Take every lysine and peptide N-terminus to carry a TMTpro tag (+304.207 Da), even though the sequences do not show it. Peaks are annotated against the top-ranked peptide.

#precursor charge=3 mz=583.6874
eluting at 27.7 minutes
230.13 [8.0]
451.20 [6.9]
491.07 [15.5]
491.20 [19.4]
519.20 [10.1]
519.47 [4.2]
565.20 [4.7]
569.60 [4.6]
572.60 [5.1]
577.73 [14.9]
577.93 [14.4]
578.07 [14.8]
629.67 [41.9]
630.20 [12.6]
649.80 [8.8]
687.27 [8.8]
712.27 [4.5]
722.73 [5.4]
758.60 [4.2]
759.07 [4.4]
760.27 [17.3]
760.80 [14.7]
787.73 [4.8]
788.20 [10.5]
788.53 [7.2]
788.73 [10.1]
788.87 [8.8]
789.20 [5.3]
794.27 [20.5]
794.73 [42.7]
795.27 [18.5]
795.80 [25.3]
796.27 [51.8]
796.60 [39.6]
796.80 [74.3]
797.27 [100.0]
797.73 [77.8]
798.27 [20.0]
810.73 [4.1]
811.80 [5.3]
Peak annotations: 451.20 is y1 | 565.20 is y2 | 712.27 is y3 | 629.67 is y5^2 | 687.27 is y6^2 | 491.20 is b2 | 519.20 is b4^2 | 649.80 is b6^2 | 577.73 is parent-H2O^3
Best candidate: ADNKFNK
ID confidence: good, 90%
Modifications: only the fixed ones; Chemical formula: C60[13C]21H132N14[15N]6O21; Calculated monoisotopic mass: 1748.0403 Da; Precursor mass error: +0.1 ppm; Protein: Immunoglobulin G-binding protein A (spa, P38507); Organism: Staphylococcus aureus; Neutral mass: 1748.040 Da; Order not fixed by the main ion series: N3-K4

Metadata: The sample is from Homo sapiens. The study identifies regulators of human primed-to-naïve pluripotent stem cell reprogramming using a genome-wide CRISPR screen. The mass spectrometry part uses qPLEX-RIME to compare chromatin-bound interactors of the PRC1.3 subunit PCGF3 in primed cells, primed cells after 48 hours in 5i/L/A reprogramming medium, naïve cells and primed cells lacking PCGF3/5, multiplexed with TMT 16-plex. Conditions of this sample: material: pluripotent stem cell chromatin; extract: anti-PCGF3+5 chromatin immunoprecipitation (RIME). The digesting enzyme was trypsin. Spectra were acquired by CID fragmentation; the instrument was Orbitrap Fusion Lumos. The fragment scans are low resolution (about ±0.5 m/z).